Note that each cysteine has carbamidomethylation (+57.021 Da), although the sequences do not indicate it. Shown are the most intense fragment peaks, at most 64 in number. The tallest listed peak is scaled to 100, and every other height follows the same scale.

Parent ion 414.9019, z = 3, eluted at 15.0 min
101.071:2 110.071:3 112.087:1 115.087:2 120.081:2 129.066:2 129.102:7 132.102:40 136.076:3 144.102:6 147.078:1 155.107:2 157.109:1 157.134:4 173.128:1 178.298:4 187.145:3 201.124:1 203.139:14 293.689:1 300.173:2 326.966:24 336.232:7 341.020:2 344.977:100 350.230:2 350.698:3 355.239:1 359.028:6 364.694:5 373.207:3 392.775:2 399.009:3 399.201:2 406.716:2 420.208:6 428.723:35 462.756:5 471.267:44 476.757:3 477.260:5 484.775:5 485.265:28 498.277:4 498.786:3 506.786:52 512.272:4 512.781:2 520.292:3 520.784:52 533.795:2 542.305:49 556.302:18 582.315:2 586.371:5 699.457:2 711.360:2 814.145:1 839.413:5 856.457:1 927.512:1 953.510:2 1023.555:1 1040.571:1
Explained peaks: b9++ at 520.784 | y1 at 132.102 | b7++ at 428.723 | b8++ at 485.265 | b10++ at 556.302 | y2 at 203.139 | b7-NH3++ at 420.208 | b7-NH3 at 839.413 | b6++ at 364.694 | b9-NH3++ at 512.272 | b8-NH3++ at 476.757 | b5++ at 300.173 | b6-NH3 at 711.360 | Imm-Q at 101.071 | b5-NH3 at 582.315 | Imm-R-NH3 at 112.087
Interpretation: RAQSREQLAAL (firm)
Modifications: none | Monoisotopic mass: 1241.6840 Da | Precursor mass error: -0.1 ppm | Explained intensity: 36% | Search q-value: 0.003 | Source protein: ATPase inhibitor, mitochondrial (ATP5IF1, Q9UII2) | Residues: 60-70 | Precursor neutral mass: 1241.684 Da | Residues the ladder does not order: R1-R5

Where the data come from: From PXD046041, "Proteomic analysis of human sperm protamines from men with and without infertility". The origin of the sample is Homo sapiens. Recorded for this sample: material: sperm; extract: acid-extracted protamines, gel bands of protamine 1 and 2. The digesting enzyme was chymotrypsin. The data come from Orbitrap Fusion Lumos.